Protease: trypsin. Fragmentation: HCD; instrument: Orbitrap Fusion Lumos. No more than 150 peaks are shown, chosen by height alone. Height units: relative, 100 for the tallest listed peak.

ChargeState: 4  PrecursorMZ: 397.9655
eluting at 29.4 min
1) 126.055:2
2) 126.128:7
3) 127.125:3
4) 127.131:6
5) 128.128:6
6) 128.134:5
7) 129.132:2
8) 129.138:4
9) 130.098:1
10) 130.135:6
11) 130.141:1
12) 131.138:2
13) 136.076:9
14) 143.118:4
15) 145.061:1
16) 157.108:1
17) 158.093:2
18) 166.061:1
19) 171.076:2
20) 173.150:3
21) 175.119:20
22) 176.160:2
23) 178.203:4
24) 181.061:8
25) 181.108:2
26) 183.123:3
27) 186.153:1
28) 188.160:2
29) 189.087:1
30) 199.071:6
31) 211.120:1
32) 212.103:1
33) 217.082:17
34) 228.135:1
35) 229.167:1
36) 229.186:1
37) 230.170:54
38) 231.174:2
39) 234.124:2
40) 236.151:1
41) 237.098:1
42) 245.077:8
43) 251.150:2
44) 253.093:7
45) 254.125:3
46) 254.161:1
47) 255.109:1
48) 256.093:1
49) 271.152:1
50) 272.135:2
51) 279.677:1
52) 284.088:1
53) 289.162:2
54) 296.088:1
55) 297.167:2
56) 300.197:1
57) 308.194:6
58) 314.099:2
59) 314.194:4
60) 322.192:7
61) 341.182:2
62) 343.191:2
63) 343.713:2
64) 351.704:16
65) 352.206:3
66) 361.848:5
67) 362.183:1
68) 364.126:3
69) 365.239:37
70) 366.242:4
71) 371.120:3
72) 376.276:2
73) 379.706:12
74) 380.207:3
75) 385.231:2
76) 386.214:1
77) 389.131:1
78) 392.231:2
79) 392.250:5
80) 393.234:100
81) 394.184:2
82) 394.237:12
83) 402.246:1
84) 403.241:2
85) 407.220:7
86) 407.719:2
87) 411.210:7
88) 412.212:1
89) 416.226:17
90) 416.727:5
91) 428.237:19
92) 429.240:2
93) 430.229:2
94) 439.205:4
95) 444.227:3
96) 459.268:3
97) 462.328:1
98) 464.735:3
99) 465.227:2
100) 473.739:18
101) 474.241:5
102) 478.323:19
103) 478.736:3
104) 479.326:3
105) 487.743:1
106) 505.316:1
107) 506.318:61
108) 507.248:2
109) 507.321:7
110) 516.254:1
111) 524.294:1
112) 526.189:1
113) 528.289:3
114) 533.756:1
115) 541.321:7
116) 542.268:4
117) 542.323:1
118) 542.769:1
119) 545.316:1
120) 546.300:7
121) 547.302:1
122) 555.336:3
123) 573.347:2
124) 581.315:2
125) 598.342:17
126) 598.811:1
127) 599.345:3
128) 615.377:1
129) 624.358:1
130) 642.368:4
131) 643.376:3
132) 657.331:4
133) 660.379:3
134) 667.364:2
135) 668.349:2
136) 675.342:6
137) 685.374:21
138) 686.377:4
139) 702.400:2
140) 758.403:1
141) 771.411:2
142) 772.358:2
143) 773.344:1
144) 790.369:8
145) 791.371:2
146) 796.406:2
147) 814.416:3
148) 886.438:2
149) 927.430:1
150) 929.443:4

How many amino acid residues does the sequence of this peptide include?
Peptide length = 11 residues.

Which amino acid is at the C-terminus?
Arginine, R.

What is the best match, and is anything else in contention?
1) [+229.1629]-YLHDESGLNRR, 99%

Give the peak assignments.
393.234 b1
506.318 b2
230.170 cleaved tag
365.239 a1
685.374 y6-NH3
175.119 y1
428.237 y3-NH3
478.323 a2
473.739 y8++
416.226 y7++
598.342 y5-NH3
217.082 int ES
351.704 y6++
394.237 b1 iso1
379.706 b4++
136.076 imm Y
245.077 int DE
407.220 y7-H2O++
253.093 int HD
507.321 b2 iso1
322.192 b3++
541.321 y4-NH3
126.128 tag reporter
127.131 tag reporter
128.128 tag reporter
199.071 int ES-H2O
130.135 tag reporter
474.241 y8++ iso1
128.134 tag reporter
361.848 y9+++
416.727 y7++ iso1
129.138 tag reporter
686.377 y6-NH3 iso1
929.443 y8-NH3
542.268 y9++
314.194 y2-NH3
366.242 a1 iso1
444.227 b5++
352.206 y6++ iso1
127.125 tag reporter
599.345 y5-NH3 iso1
814.416 y7-NH3
380.207 b4++ iso1
478.736 b6-H2O++
479.326 a2 iso1
464.735 y8-H2O++
158.093 y1-NH3
343.191 y6-NH3++
429.240 y3-NH3 iso1
231.174 cleaved tag iso1
251.150 int LH
465.227 y8-NH3++
702.400 y6
129.132 tag reporter
407.719 y7-H2O++ iso1
507.248 b7-H2O++
131.138 tag reporter
271.152 int NR
145.061 int SG
533.756 y9-NH3++
157.108 y1-H2O
598.811 y10++
758.403 b4
542.769 y9++ iso1
279.677 y4++
389.131 int DESG
487.743 b6++
542.323 y4-NH3 iso1
362.183 y9+++ iso1
516.254 b7++
130.141 tag reporter
189.087 int ES-CO
228.135 int LN

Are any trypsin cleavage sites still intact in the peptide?
Cleavage did not occur after R10; the total is 1.

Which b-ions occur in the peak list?
b1, b2, b3, b4, b5, b6 and b7.

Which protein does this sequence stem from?
Septin-2 (Septin2, P42208), residues 129 to 139.